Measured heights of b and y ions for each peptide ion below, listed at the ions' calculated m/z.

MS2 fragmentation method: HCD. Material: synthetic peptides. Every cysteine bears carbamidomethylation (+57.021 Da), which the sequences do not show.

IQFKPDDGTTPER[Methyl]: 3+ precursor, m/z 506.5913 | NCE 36
189.135 340 y1
208.119 100 y3++
242.150 170 b2
258.642 20 y4++
318.177 70 y2
389.218 20 b3
415.230 630 y3
501.230 160 y9++
501.748 30 b9++
516.278 230 y4
565.278 130 y10++
617.325 70 y5
674.347 400 y6
702.841 30 y12++
789.374 280 y7
904.401 140 y8
1001.453 1000 y9
1129.548 30 y10

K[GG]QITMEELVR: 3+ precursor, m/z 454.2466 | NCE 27
175.119 330 y1
194.139 30 y3++
274.187 280 y2
293.171 90 b4++
323.182 20 y5++
371.204 220 b2
387.271 490 y3
388.702 50 y6++
484.288 280 b3
516.314 860 y4
559.797 40 y9++
585.336 540 b4
645.357 1000 y5
716.376 340 b5
776.397 440 y6
845.419 120 b6
877.445 190 y7
974.461 70 b7
990.529 20 y8

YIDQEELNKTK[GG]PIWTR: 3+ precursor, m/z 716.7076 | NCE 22
175.119 10 y1
277.155 160 b2
336.695 40 y5++
392.182 50 b3
457.764 20 y6++
462.246 10 y3
508.288 30 y7++
520.240 10 b4
572.335 30 y8++
629.357 30 y9++
649.283 30 b5
672.383 370 y5
685.899 50 y10++
738.870 170 b11++
750.420 120 y11++
778.325 20 b6
814.941 110 y12++
878.971 100 y13++
891.409 20 b7
914.521 30 y6
936.484 1000 y14++
936.978 820 b14++
993.026 50 y15++
1015.568 20 y7
1133.547 20 b9

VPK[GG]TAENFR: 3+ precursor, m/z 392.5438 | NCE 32
175.119 290 y1
197.128 60 b2
322.187 350 y2
436.230 680 y3
439.266 40 b3
490.251 50 y7++
501.256 190 b8++
538.778 340 y8++
540.314 30 b4
565.273 390 y4
611.351 30 b5
636.310 400 y5
737.358 1000 y6
979.496 130 y7

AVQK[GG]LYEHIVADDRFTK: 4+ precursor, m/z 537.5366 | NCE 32
147.113 230 y1
171.113 400 b2
248.160 40 y2
299.171 80 b3
333.682 1000 y5++
391.196 50 y6++
395.229 30 y3
401.216 90 y10+++
426.714 70 y7++
444.230 30 y11+++
476.248 300 y8++
498.584 80 y12+++
532.790 260 y9++
536.279 150 y13+++
541.309 50 b4
551.330 90 y4
598.825 50 b9++
601.320 470 y10++
616.992 230 y14+++
659.678 90 y15+++
665.841 240 y11++
666.357 460 y5
747.373 300 y12++
781.384 230 y6
803.915 280 y13++
852.421 690 y7
924.984 60 y14++
951.489 890 y8
1064.573 220 y9
1201.632 30 y10

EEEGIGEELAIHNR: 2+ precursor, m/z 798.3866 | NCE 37
175.119 240 y1
259.092 160 b2
289.162 120 y2
388.135 40 b3
426.221 330 y3
445.157 50 b4
519.770 40 y9++
539.305 170 y4
610.342 260 y5
723.426 250 y6
852.469 290 y7
981.511 130 y8
1038.533 1000 y9
1151.617 70 y10
1208.638 160 y11
1337.681 50 y12

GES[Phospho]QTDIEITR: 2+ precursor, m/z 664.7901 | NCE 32
175.119 160 y1
187.071 20 b2
276.167 240 y2
354.070 160 b3
389.251 290 y3
488.259 40 y8++
518.293 490 y4
631.377 440 y5
746.404 460 y6
847.452 740 y7
975.511 1000 y8

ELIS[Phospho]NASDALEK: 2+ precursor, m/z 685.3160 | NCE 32
147.113 380 y1
243.134 880 b2
276.155 330 y2
356.218 50 b3
389.239 260 y3
460.277 400 y4
575.304 310 y5
662.336 1000 y6
733.373 760 y7
847.416 330 y8
1014.414 620 y9

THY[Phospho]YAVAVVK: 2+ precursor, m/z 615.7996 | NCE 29
147.113 1000 y1
239.114 510 b2
246.181 450 y2
345.250 120 y3
375.231 40 y7++
408.160 60 b6++
416.287 140 y4
443.678 100 b7++
482.144 230 b3
515.355 40 y5
565.276 450 y9++
586.392 50 y6
716.244 170 b5
749.456 180 y7
815.312 320 b6
886.349 740 b7
985.418 570 b8
992.485 620 y8
1084.486 370 b9

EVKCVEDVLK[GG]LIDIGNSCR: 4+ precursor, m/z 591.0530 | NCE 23
229.118 150 b2
297.127 110 y5++
353.669 160 y6++
422.182 220 y3
536.225 440 y4
552.627 140 b13+++
590.322 90 b14+++
593.246 1000 y5
645.335 540 y10++
701.877 620 y11++
706.330 140 y6
711.698 110 y17+++
714.382 180 b11++
751.411 180 y12++
770.924 120 b12++
808.925 200 y13++
821.357 270 y7
828.437 460 b13++
860.382 150 b7
959.450 100 b8
1072.534 120 b9

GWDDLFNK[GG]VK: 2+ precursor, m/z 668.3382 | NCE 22
147.113 360 y1
244.108 630 b2
246.181 190 y2
359.135 220 b3
474.162 240 b4
488.319 130 y3
546.788 320 y8++
587.246 320 b5
602.362 520 y4
639.828 320 y9++
734.314 150 b6
749.430 990 y5
848.357 70 b7
862.515 280 y6
977.541 410 y7
1090.495 160 b8
1092.568 1000 y8
1189.564 420 b9

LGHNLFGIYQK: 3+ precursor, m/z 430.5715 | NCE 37
147.113 419 y1
171.113 151 b2
211.611 47 b4++
219.621 23 y3++
275.171 477 y2
308.172 616 b3
422.215 1000 b4
438.235 918 y3
535.299 291 b5
551.319 81 y4
608.340 430 y5
682.367 23 b6
739.389 93 b7
755.409 58 y6
982.536 12 y8

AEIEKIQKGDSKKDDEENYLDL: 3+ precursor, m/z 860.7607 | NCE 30
132.102 293 y1
201.087 1000 b2
247.129 1000 y2
314.171 328 b3
360.213 241 y3
443.214 276 b4
523.276 86 y4
556.801 103 b10++
571.309 86 b5
664.364 121 b12++
684.393 448 b6
728.412 86 b13++
785.925 103 b14++
812.451 172 b7
843.439 310 b15++
907.960 241 b16++
972.481 414 b17++
1029.503 810 b18++
1069.534 103 y18++
1111.035 914 b19++
1167.577 431 b20++
1225.090 224 b21++

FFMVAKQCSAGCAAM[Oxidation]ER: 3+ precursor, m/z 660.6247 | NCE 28
175.119 40 y1
295.144 520 b2
304.162 20 y2
377.155 50 y6++
405.665 30 y7++
426.185 150 b3
441.184 10 y8++
451.197 80 y3
522.234 130 y4
525.253 40 b4
593.271 180 y5
596.290 30 b5
628.744 20 y11++
692.792 190 y12++
728.310 480 y13++
753.302 80 y6
777.845 430 y14++
810.323 300 y7
843.365 1000 y15++
852.444 20 b7
881.360 110 y8
916.899 110 y16++
968.392 90 y9
1128.423 80 y10
1256.482 80 y11